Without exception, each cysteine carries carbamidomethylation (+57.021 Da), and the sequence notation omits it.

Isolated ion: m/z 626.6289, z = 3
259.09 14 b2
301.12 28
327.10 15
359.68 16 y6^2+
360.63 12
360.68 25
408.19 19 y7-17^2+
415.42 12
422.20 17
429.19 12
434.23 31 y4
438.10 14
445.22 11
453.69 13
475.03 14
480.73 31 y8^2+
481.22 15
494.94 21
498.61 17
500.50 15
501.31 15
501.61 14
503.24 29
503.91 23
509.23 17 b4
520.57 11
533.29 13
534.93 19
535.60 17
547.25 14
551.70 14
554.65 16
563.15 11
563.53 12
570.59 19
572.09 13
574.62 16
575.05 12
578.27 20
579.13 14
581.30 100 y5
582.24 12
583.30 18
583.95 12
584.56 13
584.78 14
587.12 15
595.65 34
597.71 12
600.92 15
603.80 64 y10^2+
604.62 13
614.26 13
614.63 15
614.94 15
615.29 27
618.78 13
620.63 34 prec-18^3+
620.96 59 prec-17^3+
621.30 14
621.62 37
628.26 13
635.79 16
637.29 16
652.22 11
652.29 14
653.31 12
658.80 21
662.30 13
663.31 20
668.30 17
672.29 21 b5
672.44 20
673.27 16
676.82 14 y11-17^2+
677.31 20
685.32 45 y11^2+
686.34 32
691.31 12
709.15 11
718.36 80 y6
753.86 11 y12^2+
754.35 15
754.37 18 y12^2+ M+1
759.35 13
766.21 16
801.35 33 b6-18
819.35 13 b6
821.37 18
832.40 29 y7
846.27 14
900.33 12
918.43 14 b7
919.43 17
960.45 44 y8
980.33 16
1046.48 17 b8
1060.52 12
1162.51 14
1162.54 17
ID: EELHYFVQNHFTSAR (confidence 0.99)
Error: -11.1 ppm; Matched intensity: 36%; Backbone bonds with an ion: 10 of 14; Observed mass: 1876.865 Da; Residues the ladder does not order: T12-R15

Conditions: Sample conditions: organism: Macaca fascicularis; material: sperm. Digestion was done with trypsin. For these measurements the instrument was timsTOF Pro.